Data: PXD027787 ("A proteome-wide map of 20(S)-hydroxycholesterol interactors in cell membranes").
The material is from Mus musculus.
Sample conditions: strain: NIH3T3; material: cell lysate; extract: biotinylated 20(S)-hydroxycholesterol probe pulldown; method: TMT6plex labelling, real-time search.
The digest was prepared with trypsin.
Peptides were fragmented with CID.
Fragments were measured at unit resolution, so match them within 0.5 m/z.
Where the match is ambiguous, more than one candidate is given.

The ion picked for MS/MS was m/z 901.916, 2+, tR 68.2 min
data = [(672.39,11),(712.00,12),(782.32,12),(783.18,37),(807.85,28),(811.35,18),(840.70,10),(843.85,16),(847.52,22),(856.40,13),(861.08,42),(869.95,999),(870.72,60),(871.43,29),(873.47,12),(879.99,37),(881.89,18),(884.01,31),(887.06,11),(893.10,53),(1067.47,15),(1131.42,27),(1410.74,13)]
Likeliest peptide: (tmt)-YTC(cam)EM(ox)SNPLGTER, probability 90%
Modified residues: a TMT 6/10/11-plex tag on the N-terminus, carbamidomethylation on C3 and oxidation on M5
Backbone bonds with an ion: 1 of 12
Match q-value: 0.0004
Protein: Leucine-rich repeats and immunoglobulin-like domains protein 1 (Lrig1, P70193)
Species: Mus musculus
Peak labels: 783.18 [b4], 893.10 [precursor-18^2]